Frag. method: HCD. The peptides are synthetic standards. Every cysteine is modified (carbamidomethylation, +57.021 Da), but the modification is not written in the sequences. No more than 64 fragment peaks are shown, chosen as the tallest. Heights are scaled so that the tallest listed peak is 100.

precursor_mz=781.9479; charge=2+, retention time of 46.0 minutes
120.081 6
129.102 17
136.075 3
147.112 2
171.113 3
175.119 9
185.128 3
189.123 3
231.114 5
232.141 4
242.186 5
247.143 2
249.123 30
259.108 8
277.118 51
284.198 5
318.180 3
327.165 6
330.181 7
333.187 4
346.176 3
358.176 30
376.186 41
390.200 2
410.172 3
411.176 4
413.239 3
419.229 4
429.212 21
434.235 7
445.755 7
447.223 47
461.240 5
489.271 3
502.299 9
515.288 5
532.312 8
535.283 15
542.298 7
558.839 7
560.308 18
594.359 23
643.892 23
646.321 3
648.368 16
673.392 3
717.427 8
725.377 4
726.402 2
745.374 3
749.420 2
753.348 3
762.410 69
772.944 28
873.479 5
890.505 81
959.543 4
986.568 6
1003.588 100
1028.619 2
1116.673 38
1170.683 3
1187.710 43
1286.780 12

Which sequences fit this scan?
EFVAILKNLTTTGR (confidence 0.99)

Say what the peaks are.
  120.08 immonium F
  171.11 int(VA)
  175.12 y1
  185.13 int(AI)
  232.14 y2
  242.19 int(LK)
  247.14 int(FV)
  249.12 a2
  259.11 b2-H2O
  277.12 b2
  284.20 int(VAI)
  318.18 int(FVA)
  333.19 y3
  358.18 b3-H2O
  376.19 b3
  419.23 a4
  429.21 b4-H2O
  434.24 y4
  445.76 y8++
  447.22 b4
  502.30 y9++
  532.31 a5
  535.28 y5
  542.30 b5-H2O
  558.84 y10++
  560.31 b5
  594.36 y11++
  643.89 y12++
  648.37 y6
  673.39 b6
  717.43 y13++
  762.41 y7
  772.94 prec-H2O++
  873.48 y8-NH3
  890.51 y8
  986.57 y9-NH3
  1003.59 y9
  1028.62 b9
  1116.67 y10
  1170.68 y11-NH3
  1187.71 y11
  1286.78 y12

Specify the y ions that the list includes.
y1, y2, y3, y4, y5, y6, y7, y8, y9, y10, y11, y12 and y13.

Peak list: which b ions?
b2, b3, b4, b5, b6 and b9.